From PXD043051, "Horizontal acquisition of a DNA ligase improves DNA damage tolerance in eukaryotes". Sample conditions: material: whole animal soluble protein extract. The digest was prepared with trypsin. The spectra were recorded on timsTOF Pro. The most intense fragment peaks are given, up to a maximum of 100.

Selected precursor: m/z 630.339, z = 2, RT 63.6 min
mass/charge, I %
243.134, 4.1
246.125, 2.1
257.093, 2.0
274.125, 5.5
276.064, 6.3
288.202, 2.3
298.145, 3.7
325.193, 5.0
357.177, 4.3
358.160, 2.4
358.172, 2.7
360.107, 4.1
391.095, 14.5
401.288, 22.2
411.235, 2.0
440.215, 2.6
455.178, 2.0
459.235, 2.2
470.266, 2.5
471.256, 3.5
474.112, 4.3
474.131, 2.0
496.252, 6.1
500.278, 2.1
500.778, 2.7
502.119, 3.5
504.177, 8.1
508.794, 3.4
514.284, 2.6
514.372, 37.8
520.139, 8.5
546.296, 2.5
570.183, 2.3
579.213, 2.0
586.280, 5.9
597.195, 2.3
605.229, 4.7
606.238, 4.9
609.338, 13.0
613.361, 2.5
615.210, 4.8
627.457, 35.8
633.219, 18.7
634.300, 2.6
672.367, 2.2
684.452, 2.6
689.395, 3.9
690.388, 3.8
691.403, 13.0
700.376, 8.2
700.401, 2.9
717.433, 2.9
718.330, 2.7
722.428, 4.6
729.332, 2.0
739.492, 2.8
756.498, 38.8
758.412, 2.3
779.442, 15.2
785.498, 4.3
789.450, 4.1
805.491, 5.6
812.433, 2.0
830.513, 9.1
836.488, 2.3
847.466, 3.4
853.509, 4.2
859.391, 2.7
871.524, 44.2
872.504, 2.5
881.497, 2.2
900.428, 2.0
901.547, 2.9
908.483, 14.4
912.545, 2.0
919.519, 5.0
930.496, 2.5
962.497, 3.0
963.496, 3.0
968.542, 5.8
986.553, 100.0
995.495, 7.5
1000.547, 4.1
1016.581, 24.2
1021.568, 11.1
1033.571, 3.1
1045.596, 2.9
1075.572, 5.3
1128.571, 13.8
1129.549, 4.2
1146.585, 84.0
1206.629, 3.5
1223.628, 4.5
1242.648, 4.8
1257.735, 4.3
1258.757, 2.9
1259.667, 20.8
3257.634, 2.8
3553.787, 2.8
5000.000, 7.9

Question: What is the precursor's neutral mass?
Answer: (m/z − 1.00728) × 2 = 1258.663 Da.

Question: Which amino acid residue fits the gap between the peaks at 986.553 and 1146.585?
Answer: Here the gap is 160.032, a match for cysteine (C) with carbamidomethylation with its residue mass of 160.031.

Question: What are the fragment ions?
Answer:
- 243.134: internal EL
- 246.125: a2+
- 274.125: b2+
- 276.064: internal C[Carbamidomethyl]D
- 288.202: y2+
- 358.160: internal DEL
- 360.107: internal DDE
- 391.095: internal C[Carbamidomethyl]DD
- 401.288: y3+
- 504.177: b4+
- 514.372: y4+
- 520.139: internal C[Carbamidomethyl]DDE
- 605.229: a5+
- 615.210: b5-H2O+
- 627.457: y5+
- 633.219: b5+
- 756.498: y6+
- 853.509: y7-H2O+
- 859.391: b7+
- 871.524: y7+
- 968.542: y8-H2O+
- 986.553: y8+
- 1128.571: y9-H2O+
- 1129.549: y9-NH3+
- 1146.585: y9+
- 1259.667: p+

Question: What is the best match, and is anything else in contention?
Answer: IC[Carbamidomethyl]DDELILIR
Probability: 99%

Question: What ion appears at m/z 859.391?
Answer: mz=859.391; ion=b7+; description=the first 7 residues (ICDDELI), charge 1+

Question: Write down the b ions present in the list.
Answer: b2, b4, b5 and b7.

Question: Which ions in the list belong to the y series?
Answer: y2, y3, y4, y5, y6, y7, y8 and y9.

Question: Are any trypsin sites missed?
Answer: There are none.